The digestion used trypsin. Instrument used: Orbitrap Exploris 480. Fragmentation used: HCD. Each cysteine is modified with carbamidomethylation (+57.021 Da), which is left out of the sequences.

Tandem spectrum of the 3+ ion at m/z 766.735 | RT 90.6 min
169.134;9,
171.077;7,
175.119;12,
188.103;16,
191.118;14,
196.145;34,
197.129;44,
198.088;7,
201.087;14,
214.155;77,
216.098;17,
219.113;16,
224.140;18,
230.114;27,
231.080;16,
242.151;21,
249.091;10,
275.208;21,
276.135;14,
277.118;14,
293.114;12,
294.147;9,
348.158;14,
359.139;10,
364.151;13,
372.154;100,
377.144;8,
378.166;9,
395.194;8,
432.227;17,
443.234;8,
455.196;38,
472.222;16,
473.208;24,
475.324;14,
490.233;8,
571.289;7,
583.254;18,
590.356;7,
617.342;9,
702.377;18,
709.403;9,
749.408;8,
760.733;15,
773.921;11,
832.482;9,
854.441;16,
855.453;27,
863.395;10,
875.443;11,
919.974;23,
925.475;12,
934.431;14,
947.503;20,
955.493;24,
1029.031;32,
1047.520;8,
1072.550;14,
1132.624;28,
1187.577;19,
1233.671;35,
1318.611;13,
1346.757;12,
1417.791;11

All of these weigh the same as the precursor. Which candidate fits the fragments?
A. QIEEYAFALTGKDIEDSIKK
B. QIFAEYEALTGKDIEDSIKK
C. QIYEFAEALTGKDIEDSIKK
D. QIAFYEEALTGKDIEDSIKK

Answer: B (QIFAEYEALTGKDIEDSIKK).

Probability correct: 99%
Ion assignments: 191.118: int. FA-CO, 201.087: int. AE, 214.155: a2, 219.113: int. FA, 224.140: b2-H2O, 242.151: b2, 275.208: y2, 293.114: int. EY, 348.158: int. FAE, 364.151: int. AEY, 443.234: b4-NH3, 475.324: y4, 571.289: b5-H2O, 590.356: y5, 617.342: y11^2, 709.403: y13^2, 760.733: prec-H2O^3, 773.921: y14^2, 832.482: y7, 855.453: y15^2, 863.395: b7-H2O, 919.974: y16^2, 934.431: b8-H2O, 947.503: y8, 955.493: y17^2, 1029.031: y18^2, 1047.520: b9-H2O, 1132.624: y10, 1233.671: y11, 1346.757: y12, 1417.791: y13